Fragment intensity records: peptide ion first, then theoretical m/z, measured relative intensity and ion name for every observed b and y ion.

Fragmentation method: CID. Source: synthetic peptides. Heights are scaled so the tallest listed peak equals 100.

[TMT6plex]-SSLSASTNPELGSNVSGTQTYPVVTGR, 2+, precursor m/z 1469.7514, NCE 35
	[977.510]=100.0 [b(8)]
	[1961.993]=99.0 [y(19)]
	[1622.813]=63.0 [y(16)]
	[1265.648]=54.0 [y(12)]
	[1203.605]=51.0 [b(10)]
	[628.378]=50.0 [y(6)]
	[1735.897]=49.0 [y(17)]
	[1316.690]=39.0 [b(11)]
	[1178.616]=34.0 [y(11)]
	[675.387]=32.0 [b(5)]
	[1373.711]=25.0 [b(12)]
	[863.467]=22.0 [b(7)]
	[604.350]=21.0 [b(4)]
	[1673.854]=21.0 [b(15)]
	[1364.717]=19.0 [y(13)]
	[762.419]=18.0 [b(6)]
	[791.441]=18.0 [y(7)]
	[1020.547]=15.0 [y(9)]
	[1565.792]=15.0 [y(15)]
	[1574.786]=15.0 [b(14)]
	[517.318]=13.0 [b(3)]
	[1121.595]=13.0 [y(10)]
	[892.489]=12.0 [y(8)]
	[1268.138]=11.0 [y(25)^2]
	[1760.886]=8.0 [b(16)]
	[1074.563]=7.0 [b(9)]
	[1478.760]=7.0 [y(14)]
	[1168.080]=5.0 [y(23)^2]
	[1918.956]=5.0 [b(18)]
	[1817.908]=4.0 [b(17)]
	[1864.940]=4.0 [y(18)]
	[432.257]=3.0 [y(4)]
	[981.500]=3.0 [y(19)^2]
	[1132.561]=3.0 [y(22)^2]
	[868.452]=2.0 [y(17)^2]
	[1211.596]=2.0 [y(24)^2]
	[1311.654]=2.0 [y(26)^2]
	[783.400]=1.0 [y(15)^2]

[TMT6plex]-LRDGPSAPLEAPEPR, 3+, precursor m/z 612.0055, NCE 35
	[781.922]=100.0 [b(13)^2]
	[633.356]=57.0 [b(10)^2]
	[272.172]=54.0 [y(2)]
	[569.304]=34.0 [y(5)]
	[668.875]=22.0 [b(11)^2]
	[307.695]=10.0 [b(3)^2]
	[908.484]=9.0 [y(8)]
	[463.766]=8.0 [b(7)^2]
	[498.267]=8.0 [y(4)]
	[698.347]=8.0 [y(6)]
	[717.401]=8.0 [b(12)^2]
	[768.457]=8.0 [b(5)]
	[926.526]=7.0 [b(7)]
	[454.745]=6.0 [y(8)^2]
	[512.293]=6.0 [b(8)^2]
	[499.355]=5.0 [b(2)]
	[428.248]=4.0 [b(6)^2]
	[614.382]=4.0 [b(3)]
	[1220.627]=4.0 [y(12)]
	[811.431]=3.0 [y(7)]
	[830.449]=3.0 [b(14)^2]
	[175.119]=2.0 [y(1)]
	[1265.705]=2.0 [b(10)]
	[1336.742]=2.0 [b(11)]
	[336.206]=1.0 [b(4)^2]
	[343.254]=1.0 [b(1)]
	[406.219]=1.0 [y(7)^2]
	[490.264]=1.0 [y(9)^2]
	[568.835]=1.0 [b(9)^2]
	[582.306]=1.0 [y(11)^2]
	[855.489]=1.0 [b(6)]
	[1136.662]=1.0 [b(9)]

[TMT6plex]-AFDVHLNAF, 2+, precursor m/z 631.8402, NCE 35
	[549.301]=100.0 [b(8)^2]
	[513.782]=43.0 [b(7)^2]
	[563.303]=26.0 [b(3)]
	[400.219]=18.0 [b(5)^2]
	[700.378]=12.0 [y(6)]
	[456.761]=11.0 [b(6)^2]
	[662.371]=9.0 [b(4)]
	[799.430]=9.0 [b(5)]
	[912.514]=8.0 [b(6)]
	[464.250]=4.0 [y(4)]
	[601.309]=3.0 [y(5)]
	[350.692]=1.0 [y(6)^2]
	[351.166]=1.0 [y(3)]

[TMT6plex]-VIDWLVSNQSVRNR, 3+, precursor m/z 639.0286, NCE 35
	[679.868]=100.0 [y(11)^2]
	[557.350]=51.0 [b(3)]
	[856.513]=32.0 [b(5)]
	[870.983]=30.0 [b(13)^2]
	[743.429]=23.0 [b(4)]
	[793.924]=23.0 [y(13)^2]
	[813.962]=10.0 [b(12)^2]
	[737.381]=8.0 [y(12)^2]
	[955.581]=8.0 [b(6)]
	[329.239]=7.0 [b(1)]
	[1042.613]=7.0 [b(7)]
	[442.323]=5.0 [b(2)]
	[530.286]=4.0 [y(9)^2]
	[437.236]=3.0 [y(7)^2]
	[480.752]=3.0 [y(8)^2]
	[586.828]=3.0 [y(10)^2]
	[631.363]=3.0 [y(5)]
	[289.162]=2.0 [y(2)]
	[380.215]=2.0 [y(6)^2]
	[759.422]=2.0 [y(6)]
	[873.465]=2.0 [y(7)]
	[960.497]=2.0 [y(8)]
	[272.669]=1.0 [y(4)^2]
	[316.185]=1.0 [y(5)^2]
	[445.263]=1.0 [y(3)]
	[544.331]=1.0 [y(4)]
	[1059.565]=1.0 [y(9)]
	[1156.656]=1.0 [b(8)]

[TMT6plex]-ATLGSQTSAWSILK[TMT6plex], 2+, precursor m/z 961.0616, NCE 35
	[689.476]=100.0 [y(4)]
	[489.360]=88.0 [y(2)]
	[875.555]=87.0 [y(5)]
	[376.276]=84.0 [y(1)]
	[1406.784]=81.0 [y(11)]
	[1046.568]=75.0 [b(9)]
	[1134.672]=67.0 [y(8)]
	[1033.624]=66.0 [y(7)]
	[1232.647]=62.0 [b(10)]
	[787.451]=61.0 [b(6)]
	[1545.847]=51.0 [b(13)]
	[515.339]=45.0 [b(3)]
	[888.499]=45.0 [b(7)]
	[402.255]=44.0 [b(2)]
	[572.361]=42.0 [b(4)]
	[1319.679]=41.0 [b(11)]
	[602.444]=40.0 [y(3)]
	[975.531]=37.0 [b(8)]
	[946.592]=34.0 [y(6)]
	[659.393]=32.0 [b(5)]
	[1519.868]=32.0 [y(12)]
	[1620.916]=31.0 [y(13)]
	[1349.763]=30.0 [y(10)]
	[1262.731]=27.0 [y(9)]
	[1432.763]=24.0 [b(12)]
	[301.207]=20.0 [b(1)]
	[631.869]=15.0 [y(9)^2]
	[760.438]=4.0 [y(12)^2]
	[810.962]=2.0 [y(13)^2]
	[517.316]=1.0 [y(7)^2]
	[675.385]=1.0 [y(10)^2]
	[703.896]=1.0 [y(11)^2]

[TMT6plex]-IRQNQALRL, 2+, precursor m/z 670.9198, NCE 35
	[605.372]=100.0 [b(8)^2]
	[527.322]=13.0 [b(7)^2]
	[1053.637]=9.0 [b(7)]
	[470.780]=8.0 [b(6)^2]
	[842.484]=8.0 [y(7)]
	[499.355]=6.0 [b(2)]
	[627.414]=5.0 [b(3)]
	[343.254]=3.0 [b(1)]
	[435.261]=3.0 [b(5)^2]
	[600.383]=3.0 [y(5)]
	[714.426]=3.0 [y(6)]
	[741.457]=3.0 [b(4)]
	[940.553]=3.0 [b(6)]
	[472.324]=2.0 [y(4)]
	[869.515]=2.0 [b(5)]
	[288.203]=1.0 [y(2)]
	[421.746]=1.0 [y(7)^2]

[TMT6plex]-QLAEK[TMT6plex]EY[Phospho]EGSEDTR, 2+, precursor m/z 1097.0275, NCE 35
	[1917.888]=100.0 [b(12)]
	[1036.362]=38.0 [y(8)]
	[664.290]=34.0 [y(6)]
	[1009.972]=34.0 [b(13)^2]
	[1157.693]=29.0 [b(6)]
	[918.417]=26.0 [y(13)^2]
	[1529.765]=26.0 [b(8)]
	[542.350]=25.0 [b(3)]
	[671.393]=19.0 [b(4)]
	[1028.651]=19.0 [b(5)]
	[1722.742]=16.0 [y(12)]
	[793.332]=15.0 [y(7)]
	[861.875]=15.0 [y(12)^2]
	[1522.662]=13.0 [y(10)]
	[471.313]=11.0 [b(2)]
	[761.835]=11.0 [y(10)^2]
	[1400.723]=8.0 [b(7)]
	[1802.861]=8.0 [b(11)]
	[765.386]=7.0 [b(8)^2]
	[700.865]=6.0 [b(7)^2]
	[358.229]=5.0 [b(1)]
	[607.268]=5.0 [y(5)]
	[793.897]=4.0 [b(9)^2]
	[959.448]=4.0 [b(12)^2]
	[1651.705]=4.0 [y(11)]
	[1835.826]=4.0 [y(13)]
	[391.194]=3.0 [y(3)]
	[826.356]=3.0 [y(11)^2]
	[518.685]=2.0 [y(8)^2]
	[520.236]=2.0 [y(4)]
	[1586.787]=2.0 [b(9)]
	[1673.819]=2.0 [b(10)]

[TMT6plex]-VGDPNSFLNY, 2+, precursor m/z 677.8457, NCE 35
	[1059.567]=100.0 [b(8)]
	[946.483]=91.0 [b(7)]
	[296.124]=42.0 [y(2)]
	[799.415]=35.0 [b(6)]
	[409.208]=26.0 [y(3)]
	[501.287]=26.0 [b(3)]
	[712.383]=19.0 [b(5)]
	[556.277]=12.0 [y(4)]
	[643.309]=7.0 [y(5)]
	[854.404]=7.0 [y(7)]
	[1173.610]=6.0 [b(9)]
	[329.239]=5.0 [b(1)]
	[386.260]=3.0 [b(2)]
	[1026.453]=2.0 [y(9)]
	[969.431]=1.0 [y(8)]

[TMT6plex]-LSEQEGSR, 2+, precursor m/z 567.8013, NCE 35
	[816.430]=100.0 [b(5)]
	[319.172]=81.6 [y(3)]
	[792.348]=65.8 [y(7)]
	[687.387]=39.5 [b(4)]
	[576.274]=34.2 [y(5)]
	[960.484]=31.6 [b(7)]
	[343.254]=26.3 [b(1)]
	[873.452]=26.3 [b(6)]
	[430.286]=18.4 [b(2)]
	[705.316]=18.4 [y(6)]
	[448.215]=15.8 [y(4)]
	[175.119]=13.2 [y(1)]
	[288.640]=5.3 [y(5)^2]
	[262.151]=2.6 [y(2)]
	[396.678]=2.6 [y(7)^2]

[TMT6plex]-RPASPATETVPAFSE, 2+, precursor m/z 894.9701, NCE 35
	[1239.689]=100.0 [b(10)]
	[550.251]=43.0 [y(5)]
	[704.393]=35.0 [b(12)^2]
	[777.927]=31.0 [b(13)^2]
	[620.348]=27.0 [b(10)^2]
	[570.814]=25.0 [b(9)^2]
	[821.444]=24.0 [b(14)^2]
	[520.290]=10.0 [b(8)^2]
	[1039.573]=10.0 [b(8)]
	[1140.621]=10.0 [b(9)]
	[668.875]=9.0 [b(11)^2]
	[382.161]=5.0 [y(3)]
	[386.271]=5.0 [b(1)]
	[1407.779]=5.0 [b(12)]
	[641.393]=3.0 [b(4)]
	[649.319]=3.0 [y(6)]
	[809.483]=3.0 [b(6)]
	[554.361]=2.0 [b(3)]
	[910.531]=2.0 [b(7)]
	[1148.547]=2.0 [y(11)]
	[1403.669]=2.0 [y(14)]
	[455.769]=1.0 [b(7)^2]
	[1554.848]=1.0 [b(13)]